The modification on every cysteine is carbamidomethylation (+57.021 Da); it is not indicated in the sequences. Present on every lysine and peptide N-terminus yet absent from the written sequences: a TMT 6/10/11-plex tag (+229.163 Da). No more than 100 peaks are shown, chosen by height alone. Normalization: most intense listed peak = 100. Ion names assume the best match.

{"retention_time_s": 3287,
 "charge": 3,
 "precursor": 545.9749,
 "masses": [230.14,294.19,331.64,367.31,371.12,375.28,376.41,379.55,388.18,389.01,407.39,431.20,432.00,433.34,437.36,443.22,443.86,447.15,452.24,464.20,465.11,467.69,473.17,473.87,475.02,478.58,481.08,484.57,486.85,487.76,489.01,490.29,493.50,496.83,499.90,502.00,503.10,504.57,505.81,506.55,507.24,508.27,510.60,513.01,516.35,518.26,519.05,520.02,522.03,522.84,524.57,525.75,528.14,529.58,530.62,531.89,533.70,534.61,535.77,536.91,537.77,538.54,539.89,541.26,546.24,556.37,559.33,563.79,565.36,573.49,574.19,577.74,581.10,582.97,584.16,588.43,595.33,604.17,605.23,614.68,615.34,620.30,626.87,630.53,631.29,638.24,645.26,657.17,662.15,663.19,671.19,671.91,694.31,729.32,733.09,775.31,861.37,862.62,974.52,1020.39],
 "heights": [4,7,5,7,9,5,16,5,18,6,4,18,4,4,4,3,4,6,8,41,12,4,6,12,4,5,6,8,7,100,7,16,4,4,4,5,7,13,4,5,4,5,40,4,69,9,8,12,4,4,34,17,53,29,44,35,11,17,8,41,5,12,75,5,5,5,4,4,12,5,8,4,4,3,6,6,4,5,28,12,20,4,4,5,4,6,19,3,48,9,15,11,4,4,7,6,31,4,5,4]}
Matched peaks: 376.41: y1+ +K, 490.29: y2+ +N, 605.23: y3+ +D, 662.15: y4+ +G, 775.31: y5+ +I, 388.18: y5++, 452.24: y6++ +Q, 604.17: b3+ +FQV, 861.37: b5+ +EQ, 431.20: b5++, 974.52: b6+ +I, 487.76: b6++, 516.35: b7++ +G, 574.19: b8++ +D, 645.26: y4-NH3+, 539.89: precursor-H2O+++, 663.19: y4+ isotope
Plausible peptides:
  FQVEQIGDNK (confidence 99%)
Modified residues: only the fixed ones
Formula: C67[13C]8H120N16[15N]2O22
Calculated mass: 1634.9034 Da
Precursor error: -0.3 ppm
Share of listed intensity explained: 37%
Backbone bonds with an ion: 7 of 9
From protein: Dystonin (Dst, Q91ZU6)
Protein positions: 7117-7126
Taxon: Mus musculus
Neutral mass: 1634.903 Da
Order taken from the database: F1-V3

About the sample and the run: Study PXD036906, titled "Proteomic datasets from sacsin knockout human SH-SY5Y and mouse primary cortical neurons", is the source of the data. Sample species: Mus musculus. Digestion: trypsin. Fragmentation by CID. MS2 resolution: low (0.5 m/z tolerance).